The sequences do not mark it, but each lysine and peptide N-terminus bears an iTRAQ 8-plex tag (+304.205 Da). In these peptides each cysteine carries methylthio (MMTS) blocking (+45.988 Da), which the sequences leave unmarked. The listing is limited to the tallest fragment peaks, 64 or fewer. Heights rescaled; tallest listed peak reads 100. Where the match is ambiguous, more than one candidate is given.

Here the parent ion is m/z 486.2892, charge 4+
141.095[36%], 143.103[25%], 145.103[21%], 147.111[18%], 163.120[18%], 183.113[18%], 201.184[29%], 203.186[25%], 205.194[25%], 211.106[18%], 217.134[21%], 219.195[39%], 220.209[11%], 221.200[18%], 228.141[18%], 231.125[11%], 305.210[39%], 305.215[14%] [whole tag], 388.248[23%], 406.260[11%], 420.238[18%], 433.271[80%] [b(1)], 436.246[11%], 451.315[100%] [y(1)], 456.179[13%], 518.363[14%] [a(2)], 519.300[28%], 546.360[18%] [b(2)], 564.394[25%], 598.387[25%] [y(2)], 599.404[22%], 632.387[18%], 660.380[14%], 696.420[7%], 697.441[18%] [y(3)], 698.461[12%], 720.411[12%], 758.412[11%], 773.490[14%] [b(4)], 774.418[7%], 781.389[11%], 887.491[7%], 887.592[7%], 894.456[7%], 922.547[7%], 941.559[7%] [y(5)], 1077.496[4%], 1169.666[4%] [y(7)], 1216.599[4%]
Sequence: QININNPFVFK
Confidence: confident, 99%
PTMs: only the fixed ones | Chemical formula: C77[13C]14H144N22[15N]2O22 | Calculated monoisotopic mass: 1941.1297 Da | Precursor error: -1.1 ppm | Explained intensity: 31% | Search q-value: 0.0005 | Source protein: Cleavage and polyadenylation specificity factor subunit 3 (CPSF3, Q9UKF6) | Residues: 296-306 | Organism: Homo sapiens | Measured neutral mass: 1941.128 Da

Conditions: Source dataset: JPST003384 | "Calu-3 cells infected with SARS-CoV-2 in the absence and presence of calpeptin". The analysed material came from Homo sapiens. The sample: strain: Calu-3; material: cells. Cleaved with trypsin. The peptides were measured on TripleTOF 5600.